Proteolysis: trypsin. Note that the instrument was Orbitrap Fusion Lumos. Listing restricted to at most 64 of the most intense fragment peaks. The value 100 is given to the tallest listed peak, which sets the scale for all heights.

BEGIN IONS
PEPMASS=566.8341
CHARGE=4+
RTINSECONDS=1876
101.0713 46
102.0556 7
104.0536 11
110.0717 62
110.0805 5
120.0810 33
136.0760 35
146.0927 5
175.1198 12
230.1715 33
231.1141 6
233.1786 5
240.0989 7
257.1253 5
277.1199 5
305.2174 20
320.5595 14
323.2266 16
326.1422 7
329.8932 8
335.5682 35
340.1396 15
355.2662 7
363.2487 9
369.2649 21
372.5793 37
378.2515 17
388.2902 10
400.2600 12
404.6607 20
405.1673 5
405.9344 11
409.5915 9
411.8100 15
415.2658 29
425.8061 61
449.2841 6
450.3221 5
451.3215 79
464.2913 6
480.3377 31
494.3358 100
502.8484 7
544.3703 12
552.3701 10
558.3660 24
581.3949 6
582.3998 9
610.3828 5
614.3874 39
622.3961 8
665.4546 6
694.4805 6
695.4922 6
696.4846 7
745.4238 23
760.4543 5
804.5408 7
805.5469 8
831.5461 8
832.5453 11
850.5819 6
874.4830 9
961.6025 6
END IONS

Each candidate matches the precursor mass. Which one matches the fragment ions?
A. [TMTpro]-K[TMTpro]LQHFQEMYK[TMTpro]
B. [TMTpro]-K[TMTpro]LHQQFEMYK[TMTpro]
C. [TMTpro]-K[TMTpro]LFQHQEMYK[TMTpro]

[TMTpro]-K[TMTpro]LHQQFEMYK[TMTpro], listed as B. The matched b and y ions number 10 for A, 13 for B and 8 for C.

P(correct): 99%
Peak annotations: {"101.0713": "imm. Q", "102.0556": "imm. E", "104.0536": "imm. M", "110.0717": "imm. H", "120.0810": "imm. F", "136.0760": "imm. Y", "257.1253": "QQ internal", "277.1199": "FE internal", "305.2174": "intact tag", "329.8932": "b3(3+)", "369.2649": "b1(2+)", "372.5793": "b4(3+)", "415.2658": "b5(3+)", "425.8061": "b2(2+)", "451.3215": "y1", "464.2913": "b6(3+)", "494.3358": "b3(2+)", "558.3660": "b4(2+)", "614.3874": "y2", "622.3961": "b5(2+)", "745.4238": "y3", "760.4543": "b7(2+)"}